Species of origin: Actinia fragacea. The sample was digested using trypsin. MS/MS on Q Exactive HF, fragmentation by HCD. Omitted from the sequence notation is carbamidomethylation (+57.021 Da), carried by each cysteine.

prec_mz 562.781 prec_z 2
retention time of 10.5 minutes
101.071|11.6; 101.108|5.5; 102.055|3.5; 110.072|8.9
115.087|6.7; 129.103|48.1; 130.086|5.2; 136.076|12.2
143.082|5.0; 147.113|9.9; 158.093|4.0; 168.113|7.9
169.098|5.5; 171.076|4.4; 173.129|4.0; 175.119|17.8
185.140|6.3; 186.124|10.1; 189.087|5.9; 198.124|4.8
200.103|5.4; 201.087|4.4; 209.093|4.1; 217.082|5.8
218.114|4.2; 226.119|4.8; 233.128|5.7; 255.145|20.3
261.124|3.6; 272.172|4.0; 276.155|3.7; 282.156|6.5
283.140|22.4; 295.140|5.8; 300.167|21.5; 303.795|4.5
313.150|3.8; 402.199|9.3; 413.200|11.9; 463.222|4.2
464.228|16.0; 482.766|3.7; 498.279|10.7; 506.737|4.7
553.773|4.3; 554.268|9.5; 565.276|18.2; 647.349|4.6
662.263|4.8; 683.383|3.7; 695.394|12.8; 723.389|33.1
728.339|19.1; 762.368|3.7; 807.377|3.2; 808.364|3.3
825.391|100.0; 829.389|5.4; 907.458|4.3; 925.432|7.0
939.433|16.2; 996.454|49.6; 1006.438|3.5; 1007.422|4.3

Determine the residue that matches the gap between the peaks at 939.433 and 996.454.
The gap is 57.021, which matches glycine (G), residue mass 57.021.

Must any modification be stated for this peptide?
None to report.

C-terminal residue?
Residue: arginine (R).

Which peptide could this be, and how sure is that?
KGNPYTGTMR (confidence 0.99)

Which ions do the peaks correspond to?
- y1, 175.12
- y4, 464.23
- y5, 565.28
- y5^2, 283.14
- y6, 728.34
- y7, 825.39
- y7^2, 413.20
- y8, 939.43
- y9, 996.45
- b2, 186.12
- b3, 300.17
- y1-NH3, 158.09
- y7-H2O, 807.38
- y7-NH3, 808.36
- b2-H2O, 168.11
- b2-NH3, 169.10
- b3-H2O, 282.16
- a1, 101.11
- a3, 272.17
- p-H2O^2, 553.77
- p-NH3^2, 554.27
- internal-PY-CO, 233.13
- internal-PY, 261.12
- imm Y, 136.08

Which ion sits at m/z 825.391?
Peak at m/z 825.391, assigned y7: the last 7 residues (PYTGTMR), charge 1+.

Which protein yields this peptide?
Uncharacterized protein LOC116303366 (LOC116303366, A0A6P8IPH9, Actinia tenebrosa), residues 70 to 79.